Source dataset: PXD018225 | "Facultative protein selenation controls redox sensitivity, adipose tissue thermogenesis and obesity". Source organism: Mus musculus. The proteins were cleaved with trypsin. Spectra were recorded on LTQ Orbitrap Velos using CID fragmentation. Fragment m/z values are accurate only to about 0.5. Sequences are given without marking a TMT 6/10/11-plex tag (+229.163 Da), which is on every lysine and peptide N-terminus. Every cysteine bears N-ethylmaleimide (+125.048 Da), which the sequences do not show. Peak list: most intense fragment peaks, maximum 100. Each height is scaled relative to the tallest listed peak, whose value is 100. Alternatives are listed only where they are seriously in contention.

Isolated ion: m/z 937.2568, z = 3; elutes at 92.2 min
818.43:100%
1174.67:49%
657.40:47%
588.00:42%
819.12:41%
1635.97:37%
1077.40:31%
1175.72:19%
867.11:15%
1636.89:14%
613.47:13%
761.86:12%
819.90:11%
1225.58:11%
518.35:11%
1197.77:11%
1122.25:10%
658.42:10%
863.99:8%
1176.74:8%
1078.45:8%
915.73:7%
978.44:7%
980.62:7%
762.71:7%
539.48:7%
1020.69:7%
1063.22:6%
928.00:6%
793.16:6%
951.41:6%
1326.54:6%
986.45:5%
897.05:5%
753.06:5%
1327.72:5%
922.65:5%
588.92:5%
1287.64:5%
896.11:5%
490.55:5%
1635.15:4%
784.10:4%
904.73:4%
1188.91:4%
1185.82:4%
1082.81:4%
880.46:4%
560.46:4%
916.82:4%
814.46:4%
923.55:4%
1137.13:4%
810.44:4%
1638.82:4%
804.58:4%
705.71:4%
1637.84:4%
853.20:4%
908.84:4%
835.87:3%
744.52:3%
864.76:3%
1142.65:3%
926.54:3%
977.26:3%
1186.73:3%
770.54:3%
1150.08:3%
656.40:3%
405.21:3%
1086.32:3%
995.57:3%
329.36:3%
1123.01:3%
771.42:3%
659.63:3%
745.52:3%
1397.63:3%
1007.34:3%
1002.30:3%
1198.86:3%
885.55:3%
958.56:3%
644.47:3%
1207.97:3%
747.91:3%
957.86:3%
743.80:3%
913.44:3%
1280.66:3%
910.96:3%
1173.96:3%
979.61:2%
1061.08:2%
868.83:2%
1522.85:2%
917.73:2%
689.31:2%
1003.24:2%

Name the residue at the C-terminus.
Lysine, written K.

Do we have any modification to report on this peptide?
No.

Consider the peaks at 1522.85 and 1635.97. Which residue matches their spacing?
Measured gap 113.12 versus residue mass 113.08: a match to leucine or isoleucine (L/I).

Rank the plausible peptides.
ALEKEPVPSILPPPLIPPSK - 0.99

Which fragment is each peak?
y3 = 560.46 | y9^2 = 588.00 | b7^2 = 613.47 | y10^2 = 644.47 | y4 = 657.40 | y4 iso1 = 658.42 | y12^2 = 744.52 | b10^2 = 761.86 | y5 = 770.54 | b11^2 = 818.43 | b12^2 = 867.11 | y7 = 980.62 | b15^2 = 1020.69 | b16^2 = 1077.40 | y9 = 1174.67 | y9 iso1 = 1175.72 | a7 = 1197.77 | b7 = 1225.58 | b10 = 1522.85 | b11 = 1635.97 | b11 iso1 = 1636.89

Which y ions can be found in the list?
y3, y4, y5, y7, y9, y10 and y12.